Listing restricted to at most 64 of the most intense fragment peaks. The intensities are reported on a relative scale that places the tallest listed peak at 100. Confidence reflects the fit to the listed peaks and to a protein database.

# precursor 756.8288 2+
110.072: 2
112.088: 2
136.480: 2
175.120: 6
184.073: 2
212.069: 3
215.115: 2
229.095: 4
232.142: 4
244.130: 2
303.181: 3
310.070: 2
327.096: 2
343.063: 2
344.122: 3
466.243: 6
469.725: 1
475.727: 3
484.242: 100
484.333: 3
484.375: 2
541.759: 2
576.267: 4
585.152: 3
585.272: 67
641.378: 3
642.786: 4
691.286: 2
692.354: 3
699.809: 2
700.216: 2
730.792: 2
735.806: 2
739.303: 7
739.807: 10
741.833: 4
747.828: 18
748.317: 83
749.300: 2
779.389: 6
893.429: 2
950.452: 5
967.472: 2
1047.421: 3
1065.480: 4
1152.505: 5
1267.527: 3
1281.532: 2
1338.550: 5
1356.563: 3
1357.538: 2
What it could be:
1. NNDSDGNSSRYAGR [near certain, 99%]
Modifications: none; Calculated mass: 1511.6349 Da; Explained intensity: 87%; Bond coverage: 9 of 13; From protein: Aldehyde ferredoxin oxidoreductase (GFC01_00320, A0A6N7IN37); Position in protein: 173-186
Matched peaks:
484.242 y_9²⁺
748.317 precursor-NH3²⁺
585.272 y_11²⁺
747.828 precursor-H2O²⁺
175.120 y_1
466.243 y_4
779.389 y_7-NH3
950.452 y_9-NH3
1152.505 y_11-NH3
1338.550 b_13
229.095 b_2
1065.480 y_10-NH3
576.267 y_11-H2O²⁺
232.142 y_2
642.786 y_12²⁺
692.354 y_6-NH3
344.122 b_3
1267.527 y_12-NH3
303.181 y_3
1047.421 b_10
212.069 b_2-NH3
475.727 y_9-NH3²⁺
215.115 y_2-NH3
893.429 y_8-NH3
699.809 y_13²⁺
541.759 y_10²⁺
691.286 y_13-NH3²⁺
112.088 immonium R-NH3
1281.532 b_12
700.216 b_7-NH3
327.096 b_3-NH3
967.472 y_9

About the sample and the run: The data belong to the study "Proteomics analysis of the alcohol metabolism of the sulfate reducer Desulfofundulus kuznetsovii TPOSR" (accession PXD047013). Sample source (organism): Desulfofundulus sp. TPOSR. The sample: strain: TPOSR (DSM 110707); genome: GCF_011393055.1; material: cells; treatment: methanol (20 mM) as electron donor; time: mid-exponential phase. Digestion of the proteins employed trypsin. Fragment spectra were generated by HCD and measured on Orbitrap Exploris 480.